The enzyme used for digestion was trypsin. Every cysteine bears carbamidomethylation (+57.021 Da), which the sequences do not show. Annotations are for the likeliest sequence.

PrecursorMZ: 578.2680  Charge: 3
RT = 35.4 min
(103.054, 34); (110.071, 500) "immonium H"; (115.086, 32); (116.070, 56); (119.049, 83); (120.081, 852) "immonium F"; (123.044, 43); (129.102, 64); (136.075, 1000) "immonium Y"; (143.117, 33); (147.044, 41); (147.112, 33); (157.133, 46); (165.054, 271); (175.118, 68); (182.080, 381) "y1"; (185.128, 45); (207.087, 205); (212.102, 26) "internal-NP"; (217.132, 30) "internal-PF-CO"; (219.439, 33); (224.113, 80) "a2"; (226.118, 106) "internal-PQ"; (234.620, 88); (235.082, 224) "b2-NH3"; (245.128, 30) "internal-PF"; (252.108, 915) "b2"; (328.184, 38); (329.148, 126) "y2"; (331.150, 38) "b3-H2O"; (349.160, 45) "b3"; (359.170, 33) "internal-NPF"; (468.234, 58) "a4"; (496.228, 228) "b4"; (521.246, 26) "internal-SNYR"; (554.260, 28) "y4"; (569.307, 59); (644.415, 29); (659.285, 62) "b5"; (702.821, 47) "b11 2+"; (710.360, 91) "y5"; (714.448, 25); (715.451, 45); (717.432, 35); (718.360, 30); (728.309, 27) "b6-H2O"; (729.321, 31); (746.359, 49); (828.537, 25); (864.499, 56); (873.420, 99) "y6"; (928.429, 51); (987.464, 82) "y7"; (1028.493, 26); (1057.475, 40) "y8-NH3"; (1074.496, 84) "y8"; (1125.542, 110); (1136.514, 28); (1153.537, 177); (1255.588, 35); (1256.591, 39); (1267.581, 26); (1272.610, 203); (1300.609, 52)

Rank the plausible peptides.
{"HNPFYSNYRPQFY": "almost certain"}

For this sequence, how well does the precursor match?
The mass error is +1.6 ppm, as the calculated m/z is 578.2671.

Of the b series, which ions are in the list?
b2, b3, b4, b5 and b11.